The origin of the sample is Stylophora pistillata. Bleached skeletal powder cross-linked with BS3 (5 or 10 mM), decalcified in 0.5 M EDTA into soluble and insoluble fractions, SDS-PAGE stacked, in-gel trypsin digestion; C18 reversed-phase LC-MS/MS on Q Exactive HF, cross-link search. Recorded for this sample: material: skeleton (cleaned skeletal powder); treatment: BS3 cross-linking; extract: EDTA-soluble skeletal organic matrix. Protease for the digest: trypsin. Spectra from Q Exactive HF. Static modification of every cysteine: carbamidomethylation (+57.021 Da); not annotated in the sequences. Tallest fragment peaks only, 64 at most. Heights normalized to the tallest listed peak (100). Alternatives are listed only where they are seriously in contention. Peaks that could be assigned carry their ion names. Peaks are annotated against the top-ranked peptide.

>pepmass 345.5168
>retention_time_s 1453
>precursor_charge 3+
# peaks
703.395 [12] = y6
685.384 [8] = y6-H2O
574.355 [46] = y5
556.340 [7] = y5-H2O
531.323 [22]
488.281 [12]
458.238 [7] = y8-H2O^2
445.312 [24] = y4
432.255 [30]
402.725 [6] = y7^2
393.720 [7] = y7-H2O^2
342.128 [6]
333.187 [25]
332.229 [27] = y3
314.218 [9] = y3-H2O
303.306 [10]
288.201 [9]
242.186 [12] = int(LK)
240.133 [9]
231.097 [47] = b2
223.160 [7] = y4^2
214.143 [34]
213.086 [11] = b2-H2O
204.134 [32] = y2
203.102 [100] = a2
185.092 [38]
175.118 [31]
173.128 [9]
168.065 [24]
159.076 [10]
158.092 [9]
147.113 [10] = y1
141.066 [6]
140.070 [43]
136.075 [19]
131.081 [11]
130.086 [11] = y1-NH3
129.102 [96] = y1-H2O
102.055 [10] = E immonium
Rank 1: TETEELKGK (99%)
PTMs: none
Elemental formula: C43H75N11O18
Bond coverage: 7 of 8
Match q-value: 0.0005
Protein match: Tyrosine-protein phosphatase Lar (Lar, A0A2B4RDR8)
Measured neutral mass: 1033.529 Da
Order taken from the database: T1-E2